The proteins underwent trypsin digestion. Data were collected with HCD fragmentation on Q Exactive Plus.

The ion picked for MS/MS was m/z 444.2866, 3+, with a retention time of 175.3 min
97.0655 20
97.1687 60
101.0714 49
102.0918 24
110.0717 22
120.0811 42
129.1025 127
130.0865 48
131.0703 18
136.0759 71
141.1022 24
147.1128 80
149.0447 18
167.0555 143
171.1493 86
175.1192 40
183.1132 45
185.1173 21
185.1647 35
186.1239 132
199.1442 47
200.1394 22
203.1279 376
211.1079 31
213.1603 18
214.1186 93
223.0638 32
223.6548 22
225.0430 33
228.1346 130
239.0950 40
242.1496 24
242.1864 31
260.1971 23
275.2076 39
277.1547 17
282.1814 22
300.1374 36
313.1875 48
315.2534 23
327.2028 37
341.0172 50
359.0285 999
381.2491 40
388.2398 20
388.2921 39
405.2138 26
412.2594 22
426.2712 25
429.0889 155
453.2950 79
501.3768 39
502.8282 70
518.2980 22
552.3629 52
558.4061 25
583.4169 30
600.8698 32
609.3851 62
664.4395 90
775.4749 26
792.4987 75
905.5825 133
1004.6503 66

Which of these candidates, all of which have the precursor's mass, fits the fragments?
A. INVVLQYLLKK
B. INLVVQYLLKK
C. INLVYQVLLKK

INVVLQYLLKK, choice A.

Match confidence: 99%
Identified fragments: 905.5825: y(7), 228.1346: b(2), 129.1025: y(1)-H2O, 664.4395: y(5), 147.1128: y(1), 453.2950: y(7)++, 792.4987: y(6), 136.0759: immonium Y, 502.8282: y(8)++, 1004.6503: y(8), 609.3851: y(10)++, 552.3629: y(9)++, 101.0714: immonium Q, 130.0865: y(1)-NH3, 313.1875: internal NVV, 501.3768: y(4), 388.2921: y(3), 275.2076: y(2), 327.2028: b(3), 600.8698: y(10)-NH3++, 211.1079: b(2)-NH3, 775.4749: y(6)-NH3, 405.2138: internal LQY, 426.2712: b(4), 518.2980: internal LQYL, 200.1394: a(2), 388.2398: y(6)-NH3++